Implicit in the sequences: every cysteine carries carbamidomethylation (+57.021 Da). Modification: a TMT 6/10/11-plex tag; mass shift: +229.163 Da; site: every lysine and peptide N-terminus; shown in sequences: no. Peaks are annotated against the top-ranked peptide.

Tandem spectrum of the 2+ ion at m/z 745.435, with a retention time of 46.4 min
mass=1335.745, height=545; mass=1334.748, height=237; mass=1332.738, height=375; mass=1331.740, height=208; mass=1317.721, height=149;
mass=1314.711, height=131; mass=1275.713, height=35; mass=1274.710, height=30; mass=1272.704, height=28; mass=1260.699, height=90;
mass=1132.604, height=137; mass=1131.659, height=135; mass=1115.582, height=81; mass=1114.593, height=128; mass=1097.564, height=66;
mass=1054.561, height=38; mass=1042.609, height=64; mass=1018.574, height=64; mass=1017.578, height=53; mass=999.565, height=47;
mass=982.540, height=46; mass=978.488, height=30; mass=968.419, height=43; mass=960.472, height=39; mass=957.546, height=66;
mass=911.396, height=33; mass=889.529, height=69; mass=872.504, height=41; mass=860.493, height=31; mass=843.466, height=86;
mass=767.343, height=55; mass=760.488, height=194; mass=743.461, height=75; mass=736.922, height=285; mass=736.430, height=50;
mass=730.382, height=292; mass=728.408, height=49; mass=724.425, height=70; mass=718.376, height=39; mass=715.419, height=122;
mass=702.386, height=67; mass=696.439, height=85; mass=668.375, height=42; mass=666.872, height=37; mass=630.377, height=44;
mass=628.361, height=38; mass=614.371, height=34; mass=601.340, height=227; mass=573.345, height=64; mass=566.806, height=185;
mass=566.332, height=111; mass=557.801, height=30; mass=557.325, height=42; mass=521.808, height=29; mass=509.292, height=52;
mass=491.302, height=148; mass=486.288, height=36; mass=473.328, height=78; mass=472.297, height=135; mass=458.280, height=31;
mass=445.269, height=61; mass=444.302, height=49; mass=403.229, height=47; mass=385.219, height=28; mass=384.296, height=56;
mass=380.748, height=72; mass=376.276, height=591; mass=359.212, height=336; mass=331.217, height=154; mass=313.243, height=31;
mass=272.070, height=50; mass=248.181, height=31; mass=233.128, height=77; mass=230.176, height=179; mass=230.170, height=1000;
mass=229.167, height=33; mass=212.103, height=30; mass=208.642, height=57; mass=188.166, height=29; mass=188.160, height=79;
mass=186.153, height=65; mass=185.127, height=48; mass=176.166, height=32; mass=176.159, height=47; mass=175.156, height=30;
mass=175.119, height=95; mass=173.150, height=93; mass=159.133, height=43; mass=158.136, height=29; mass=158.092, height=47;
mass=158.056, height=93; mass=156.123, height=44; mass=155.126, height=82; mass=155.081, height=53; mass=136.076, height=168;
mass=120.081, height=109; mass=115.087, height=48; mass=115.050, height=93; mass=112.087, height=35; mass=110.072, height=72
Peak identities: y1 376.276 | y2 491.302 | y4 760.488 | y4++ 380.748 | y5 889.529 | y5++ 445.269 | y6 1018.574 | y7 1131.659 | y7++ 566.332 | b1 359.212 | b2 472.297 | b3 601.340 | b4 730.382 | b5 843.466 | b6 999.565 | b7 1114.593 | b7++ 557.801 | y3-NH3 630.377 | y4-NH3 743.461 | y5-NH3 872.504 | y7-H2O++ 557.325 | b6-NH3 982.540 | b7-NH3 1097.564 | a1 331.217 | a2 444.302 | a3 573.345 | a4 702.386 | prec-H2O++ 736.430 | prec-NH3++ 736.922 | LRD internal 385.219 | imm. R-NH3 112.087 | intact tag 230.170
Top candidate: ELEELRDK
Est. probability: 99%
Other possibilities: none found
Modified residues: only the fixed ones
Elemental formula: C59[13C]8H114N14[15N]2O21
Explained intensity: 47%
Taxon: Homo sapiens

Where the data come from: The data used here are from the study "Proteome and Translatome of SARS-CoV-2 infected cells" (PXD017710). The sample comes from Homo sapiens. Experimental condition: run type: fraction series; material: cells; fraction: 2. The peptides come from proteins digested with trypsin. Fragmentation was carried out by HCD, with Q Exactive HF as the instrument.